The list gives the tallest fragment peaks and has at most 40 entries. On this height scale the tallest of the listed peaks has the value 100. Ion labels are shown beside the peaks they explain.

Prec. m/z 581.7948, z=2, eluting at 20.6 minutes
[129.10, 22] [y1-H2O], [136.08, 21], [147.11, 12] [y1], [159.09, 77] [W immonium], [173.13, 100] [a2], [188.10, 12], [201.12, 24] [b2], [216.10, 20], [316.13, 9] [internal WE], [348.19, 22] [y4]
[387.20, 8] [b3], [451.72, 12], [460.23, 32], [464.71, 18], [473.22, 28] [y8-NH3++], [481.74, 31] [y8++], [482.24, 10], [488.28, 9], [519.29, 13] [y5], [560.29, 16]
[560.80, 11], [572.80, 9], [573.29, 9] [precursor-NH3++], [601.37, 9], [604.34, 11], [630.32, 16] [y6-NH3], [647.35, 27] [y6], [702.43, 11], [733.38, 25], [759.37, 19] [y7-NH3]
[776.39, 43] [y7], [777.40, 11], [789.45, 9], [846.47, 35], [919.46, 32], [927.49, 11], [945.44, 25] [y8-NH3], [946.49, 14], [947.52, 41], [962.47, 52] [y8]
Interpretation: SLWEQK[+43.0058]GGSK
Confidence in the match: 0.90
Elemental formula: C50H79N15O17
Calculated mass: 1161.5778 Da
Error: -2.4 ppm
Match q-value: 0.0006
Source protein: Lymphocyte-specific protein 1 (LSP1, P33241)
Protein's organism: Homo sapiens
Neutral mass: 1161.575 Da

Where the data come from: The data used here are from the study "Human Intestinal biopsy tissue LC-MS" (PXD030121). The sample was sourced from Homo sapiens. Proteomic analysis of colon biopsy tissue from ulcerative colitis patients, comparing responders and non-responders to infliximab, and severe versus mild disease without infliximab history. The aim is to identify candidate drug targets and predictors of non-response to infliximab. Recorded for this sample: material: colon biopsy tissue; clinical group: severe ulcerative colitis; treatment: none (no infliximab history). The protease here was trypsin. Mass spectrometer: Orbitrap Exploris 480. Fragmentation method: HCD.